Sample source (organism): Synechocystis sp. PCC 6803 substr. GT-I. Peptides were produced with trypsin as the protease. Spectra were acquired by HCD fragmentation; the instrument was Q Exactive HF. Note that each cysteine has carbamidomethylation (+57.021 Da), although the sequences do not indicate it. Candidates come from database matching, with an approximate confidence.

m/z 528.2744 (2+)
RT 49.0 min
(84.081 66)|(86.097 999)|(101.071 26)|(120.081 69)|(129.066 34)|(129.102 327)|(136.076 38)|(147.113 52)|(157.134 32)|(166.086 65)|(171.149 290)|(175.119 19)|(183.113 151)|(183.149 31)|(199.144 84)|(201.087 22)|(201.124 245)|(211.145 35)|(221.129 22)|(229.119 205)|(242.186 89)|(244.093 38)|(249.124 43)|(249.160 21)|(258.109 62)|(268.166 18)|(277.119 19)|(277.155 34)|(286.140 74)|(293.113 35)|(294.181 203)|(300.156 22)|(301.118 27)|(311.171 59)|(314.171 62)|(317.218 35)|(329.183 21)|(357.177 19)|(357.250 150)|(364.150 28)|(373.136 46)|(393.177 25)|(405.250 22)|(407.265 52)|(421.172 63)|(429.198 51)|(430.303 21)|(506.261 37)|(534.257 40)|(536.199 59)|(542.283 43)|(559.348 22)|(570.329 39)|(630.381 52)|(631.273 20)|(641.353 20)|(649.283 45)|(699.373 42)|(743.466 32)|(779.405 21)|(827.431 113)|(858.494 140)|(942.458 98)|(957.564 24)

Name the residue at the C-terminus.
F, phenylalanine.

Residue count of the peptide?
It has 9 residues.

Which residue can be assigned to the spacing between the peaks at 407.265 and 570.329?
The separation is 163.064, consistent with tyrosine (Y) at residue mass 163.063.

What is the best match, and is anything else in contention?
LDGAEYLKF [0.99]

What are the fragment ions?
imm. K-NH3 at 84.081, imm. L/I at 86.097, internal-GA-CO at 101.071, imm. F at 120.081, internal-GA at 129.066, imm. Y at 136.076, y1 at 166.086, internal-AE at 201.087, a2 at 201.124, b2 at 229.119, internal-LK at 242.186, internal-DGA at 244.093, internal-GAE at 258.109, y2-NH3 at 277.155, b3 at 286.140, internal-EY at 293.113, y2 at 294.181, a4 at 329.183, b4 at 357.177, internal-AEY at 364.150, internal-DGAE at 373.136, internal-YLK at 405.250, y3 at 407.265, internal-GAEY at 421.172, y4 at 570.329, b6-H2O at 631.273, b6 at 649.283, y5 at 699.373, y7 at 827.431, y8 at 942.458
Likely co-fragmented peptide: VVDLAEIVAK (2+, m/z 528.82): y1 at 147.113, b2 at 199.144, b3 at 314.171, y3 at 317.218, y4 at 430.303, y5 at 559.348, y6 at 630.381, y7 at 743.466, y8 at 858.494, y9 at 957.564